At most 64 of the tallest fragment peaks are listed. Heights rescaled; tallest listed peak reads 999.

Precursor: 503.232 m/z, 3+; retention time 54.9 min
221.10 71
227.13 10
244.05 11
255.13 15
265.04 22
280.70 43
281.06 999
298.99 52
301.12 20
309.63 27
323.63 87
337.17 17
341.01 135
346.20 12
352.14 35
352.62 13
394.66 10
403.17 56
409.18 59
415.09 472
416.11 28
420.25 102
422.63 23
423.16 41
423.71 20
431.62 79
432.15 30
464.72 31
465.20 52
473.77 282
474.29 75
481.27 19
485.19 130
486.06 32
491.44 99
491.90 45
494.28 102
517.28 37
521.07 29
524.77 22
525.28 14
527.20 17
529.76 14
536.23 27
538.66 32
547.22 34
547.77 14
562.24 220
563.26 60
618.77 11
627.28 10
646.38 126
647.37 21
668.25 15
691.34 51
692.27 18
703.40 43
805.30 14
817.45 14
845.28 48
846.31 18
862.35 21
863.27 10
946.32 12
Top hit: (tmtpro)-DPEGNEFC(cam)VH [almost certain, 99%]
PTMs: a TMTpro tag on the N-terminus and carbamidomethylation on C8
Calculated mass: 1506.6734 Da
Backbone bonds with an ion: 7 of 9
Taxon: Streptomyces formicae
Measured neutral mass: 1506.674 Da
Order taken from the database: C8-H10
Marked peaks:
ion	m/z
b3 2+	323.63
y6 2+	403.17
y3	415.09
y3 isotope	416.11
b1	420.25
y7 2+	431.62
b6-H2O 2+	464.72
b6 2+	473.77
b2	517.28
y4	562.24
y4 isotope	563.26
b3	646.38
b3 isotope	647.37
y5	691.34
y5 isotope	692.27
b4	703.40
b5	817.45
y7	862.35
y7 isotope	863.27

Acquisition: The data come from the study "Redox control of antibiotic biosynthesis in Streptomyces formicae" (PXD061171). The biological source of the sample is Streptomyces formicae. Conditions of this sample: material: whole-cell biomass; medium: SFM agar; time: 5 days growth. Enzymatic digestion was performed using trypsin. The instrument in this experiment was Orbitrap Eclipse; ions were fragmented by CID. Fragment m/z values are accurate only to about 0.5.